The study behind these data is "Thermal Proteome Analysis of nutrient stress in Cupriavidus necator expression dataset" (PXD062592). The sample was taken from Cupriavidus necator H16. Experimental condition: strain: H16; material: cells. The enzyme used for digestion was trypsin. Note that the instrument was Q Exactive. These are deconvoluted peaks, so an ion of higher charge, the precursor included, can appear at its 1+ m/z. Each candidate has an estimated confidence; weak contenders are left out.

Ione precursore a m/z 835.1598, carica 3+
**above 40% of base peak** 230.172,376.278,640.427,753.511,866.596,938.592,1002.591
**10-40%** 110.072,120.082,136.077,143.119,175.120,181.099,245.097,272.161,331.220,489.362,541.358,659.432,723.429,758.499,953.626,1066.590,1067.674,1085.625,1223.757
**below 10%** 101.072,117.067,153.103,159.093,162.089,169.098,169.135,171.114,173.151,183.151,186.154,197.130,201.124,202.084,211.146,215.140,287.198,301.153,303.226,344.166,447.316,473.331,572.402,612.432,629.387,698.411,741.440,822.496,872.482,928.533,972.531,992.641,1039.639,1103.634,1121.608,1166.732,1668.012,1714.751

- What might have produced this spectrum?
  (tmt)-TPIVLISGGVGLTPM(ox)VSM(ox)LK(tmt) (confidence 0.99)

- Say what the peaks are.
  376.278 (y1 +K(tmt)), 489.362 (y2 +L), 723.429 (y4 +SM(ox)), 822.496 (y5 +V), 1066.590 (y7 +PM(ox)), 331.220 (b1 +(tmt)-T), 541.358 (b3 +PI), 640.427 (b4 +V), 753.511 (b5 +L), 866.596 (b6 +I), 953.626 (b7 +S), 1067.674 (b9 +GG), 1166.732 (b10 +V), 1223.757 (b11 +G), 572.402 (y3-CH4SO), 659.432 (y4-CH4SO), 758.499 (y5-CH4SO), 1002.591 (y7-CH4SO), 1103.634 (y8-CH4SO), 992.641 (b8-H2O), 303.226 (a1), 612.432 (a4), 143.119 (int GL-CO), 171.114 (int GL), 183.151 (int PI-CO), 197.130 (int LT-H2O), 201.124 (int IS), 202.084 (int SGG), 211.146 (int PI), 215.140 (int LT), 245.097 (int PM(ox)), 272.161 (int GLT), 301.153 (int SGGV), 344.166 (int PM(ox)V), 230.172 (intact tag)